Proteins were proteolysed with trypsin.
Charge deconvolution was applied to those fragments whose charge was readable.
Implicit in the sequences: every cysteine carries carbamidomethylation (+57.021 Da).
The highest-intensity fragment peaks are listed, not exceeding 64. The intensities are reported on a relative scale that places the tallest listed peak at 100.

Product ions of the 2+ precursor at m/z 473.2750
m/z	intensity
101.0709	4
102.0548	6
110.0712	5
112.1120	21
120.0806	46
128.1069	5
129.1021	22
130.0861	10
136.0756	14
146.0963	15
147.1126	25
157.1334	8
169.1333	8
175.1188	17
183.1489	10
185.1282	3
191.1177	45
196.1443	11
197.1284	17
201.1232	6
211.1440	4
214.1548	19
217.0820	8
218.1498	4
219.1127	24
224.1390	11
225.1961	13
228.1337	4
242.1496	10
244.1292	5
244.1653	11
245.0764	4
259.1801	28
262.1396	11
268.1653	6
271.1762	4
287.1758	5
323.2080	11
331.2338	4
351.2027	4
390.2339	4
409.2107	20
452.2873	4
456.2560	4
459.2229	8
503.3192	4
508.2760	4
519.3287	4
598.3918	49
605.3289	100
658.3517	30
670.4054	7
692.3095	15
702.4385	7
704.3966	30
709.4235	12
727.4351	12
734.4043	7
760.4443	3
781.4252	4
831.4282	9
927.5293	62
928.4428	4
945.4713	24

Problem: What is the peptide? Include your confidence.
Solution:
1. QIVPVFDK (confidence 99%)

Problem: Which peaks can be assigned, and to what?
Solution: y_1 +K = 147.1126 | y_2 +D = 262.1396 | y_3 +F = 409.2107 | y_4 +V = 508.2760 | y_5 +P = 605.3289 | y_6 +V = 704.3966 | b_2 +QI = 242.1496 | y_1-H2O = 129.1021 | y_1-NH3 = 130.0861 | y_2-H2O = 244.1292 | b_2-H2O = 224.1390 | b_3-H2O = 323.2080 | b_5-H2O = 519.3287 | b_7-H2O = 781.4252 | a_1 = 101.0709 | a_2 = 214.1548 | PVFD internal = 459.2229 | immonium F = 120.0806

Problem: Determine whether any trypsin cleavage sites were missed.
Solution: No, none.

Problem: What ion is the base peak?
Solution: m/z 605.3289 is due to y_5, that is, the last 5 residues (PVFDK), charge 1+.